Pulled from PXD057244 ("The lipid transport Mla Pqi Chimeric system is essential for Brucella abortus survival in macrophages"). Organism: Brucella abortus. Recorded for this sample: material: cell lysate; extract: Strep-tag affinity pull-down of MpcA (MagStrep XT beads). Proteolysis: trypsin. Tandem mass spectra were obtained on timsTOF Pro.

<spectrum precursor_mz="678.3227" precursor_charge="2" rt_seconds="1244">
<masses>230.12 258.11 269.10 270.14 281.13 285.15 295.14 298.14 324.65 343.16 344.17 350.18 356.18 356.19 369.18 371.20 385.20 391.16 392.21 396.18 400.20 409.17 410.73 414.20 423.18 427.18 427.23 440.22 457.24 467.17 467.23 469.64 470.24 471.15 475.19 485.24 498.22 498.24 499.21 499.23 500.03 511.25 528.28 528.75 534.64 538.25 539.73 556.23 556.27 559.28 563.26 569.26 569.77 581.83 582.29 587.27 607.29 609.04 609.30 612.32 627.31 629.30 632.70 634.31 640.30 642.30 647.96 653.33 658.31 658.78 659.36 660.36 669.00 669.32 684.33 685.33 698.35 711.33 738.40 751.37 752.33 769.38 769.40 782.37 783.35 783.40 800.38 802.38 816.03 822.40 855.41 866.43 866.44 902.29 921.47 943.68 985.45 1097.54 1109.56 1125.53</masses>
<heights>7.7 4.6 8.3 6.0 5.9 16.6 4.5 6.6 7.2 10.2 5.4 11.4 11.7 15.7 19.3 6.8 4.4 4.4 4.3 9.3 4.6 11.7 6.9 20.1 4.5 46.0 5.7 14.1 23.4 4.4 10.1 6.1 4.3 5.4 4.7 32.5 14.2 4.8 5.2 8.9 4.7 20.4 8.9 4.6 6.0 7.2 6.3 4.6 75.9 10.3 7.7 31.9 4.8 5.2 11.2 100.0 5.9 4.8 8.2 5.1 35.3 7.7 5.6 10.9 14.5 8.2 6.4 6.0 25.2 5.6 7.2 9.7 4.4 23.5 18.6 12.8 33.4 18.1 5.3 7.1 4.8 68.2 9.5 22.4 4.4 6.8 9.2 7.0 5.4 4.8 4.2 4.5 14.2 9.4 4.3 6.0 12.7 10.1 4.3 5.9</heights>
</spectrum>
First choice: QELSDVPEGPER (prob. 90%)
Chemical formula: C56H90N16O23
Theoretical neutral mass: 1354.6365 Da
Mass error: -4.1 ppm
Observed mass: 1354.631 Da
Residues whose order the peaks leave open: Q1-E2, S4-D5, E8-R12
Peak annotations:
230.12,a2
258.11,b2
371.20,b3
392.21,y7^2
440.22,b4-H2O
556.23,b5-NH3
669.32,prec-H2O^2
684.33,y6
751.37,b7-H2O
769.38,b7
783.40,y7
985.45,y9